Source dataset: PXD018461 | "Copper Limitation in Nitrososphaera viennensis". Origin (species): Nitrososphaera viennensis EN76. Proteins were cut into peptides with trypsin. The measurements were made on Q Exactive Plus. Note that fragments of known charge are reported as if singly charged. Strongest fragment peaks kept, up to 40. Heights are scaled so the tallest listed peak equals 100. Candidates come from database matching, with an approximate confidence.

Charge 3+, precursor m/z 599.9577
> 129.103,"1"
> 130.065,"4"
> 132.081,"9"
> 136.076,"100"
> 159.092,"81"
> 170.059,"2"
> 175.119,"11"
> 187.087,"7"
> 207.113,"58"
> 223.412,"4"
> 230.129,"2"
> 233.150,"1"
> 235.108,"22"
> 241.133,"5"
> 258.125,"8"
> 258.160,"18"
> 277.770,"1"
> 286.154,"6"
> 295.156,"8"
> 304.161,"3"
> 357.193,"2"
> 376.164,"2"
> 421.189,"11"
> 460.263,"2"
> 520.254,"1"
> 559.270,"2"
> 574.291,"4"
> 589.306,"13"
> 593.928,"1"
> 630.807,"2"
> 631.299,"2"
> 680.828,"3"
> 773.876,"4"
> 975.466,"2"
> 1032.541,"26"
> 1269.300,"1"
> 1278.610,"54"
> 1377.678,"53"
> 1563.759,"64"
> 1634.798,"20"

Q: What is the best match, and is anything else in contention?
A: YAWVMDSIKDERER (confident)

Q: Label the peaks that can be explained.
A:
136.076: immonium Y
159.092: immonium W
175.119: y1
207.113: a2
230.129: AW-28 internal
235.108: b2
258.125: AW internal
286.154: y2-18
295.156: y4(2+)
304.161: y2
357.193: AWV internal
421.189: b3
460.263: y3
520.254: b4
574.291: y9(2+)
589.306: y4
630.807: y10-18(2+)
631.299: y10-17(2+)
680.828: y11-17(2+)
773.876: y12-17(2+)
1032.541: y8
1278.610: y10
1377.678: y11
1563.759: y12
1634.798: y13